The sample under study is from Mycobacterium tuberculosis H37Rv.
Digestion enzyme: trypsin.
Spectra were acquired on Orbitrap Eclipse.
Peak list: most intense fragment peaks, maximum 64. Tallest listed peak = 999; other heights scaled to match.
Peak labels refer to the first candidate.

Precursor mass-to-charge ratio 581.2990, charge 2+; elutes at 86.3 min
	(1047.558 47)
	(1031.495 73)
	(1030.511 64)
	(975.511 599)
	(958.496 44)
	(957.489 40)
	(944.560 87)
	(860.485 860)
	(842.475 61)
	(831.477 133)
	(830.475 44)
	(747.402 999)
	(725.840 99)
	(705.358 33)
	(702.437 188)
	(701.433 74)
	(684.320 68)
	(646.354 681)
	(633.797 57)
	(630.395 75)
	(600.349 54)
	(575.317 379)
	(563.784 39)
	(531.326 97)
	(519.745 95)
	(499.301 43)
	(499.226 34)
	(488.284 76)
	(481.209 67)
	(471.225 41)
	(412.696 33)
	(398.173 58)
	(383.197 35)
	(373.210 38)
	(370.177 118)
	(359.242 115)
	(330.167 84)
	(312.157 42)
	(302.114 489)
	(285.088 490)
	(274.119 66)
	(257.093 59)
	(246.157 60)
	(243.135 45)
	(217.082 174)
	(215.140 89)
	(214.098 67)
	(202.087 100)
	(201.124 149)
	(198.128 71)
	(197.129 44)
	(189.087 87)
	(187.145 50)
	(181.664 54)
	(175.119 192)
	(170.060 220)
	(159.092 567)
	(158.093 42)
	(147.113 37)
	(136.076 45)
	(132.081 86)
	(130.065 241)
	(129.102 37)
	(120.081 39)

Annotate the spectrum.
175.119: y1 +R, 246.157: y2 +A, 359.242: y3 +L, 488.284: y4 +E, 575.317: y5 +S, 646.354: y6 +A, 747.402: y7 +T, 860.485: y8 +L, 975.511: y9 +D, 302.114: b2 +WD, 158.093: y1-NH3, 842.475: y8-H2O, 274.119: a2, 187.145: internal LT-CO, 197.129: internal LT-H2O, 215.140: internal LT, 243.135: internal EL, 373.210: internal LTAS, 159.092: immonium W

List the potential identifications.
{"WDLTASELAR": 0.99}
Apparently also in the isolation window: SELEAVAATLR/2 at m/z 580.32, with 217.082: b2, 330.167: b3, 531.326: y5, 630.395: y6, 701.433: y7, 830.475: y8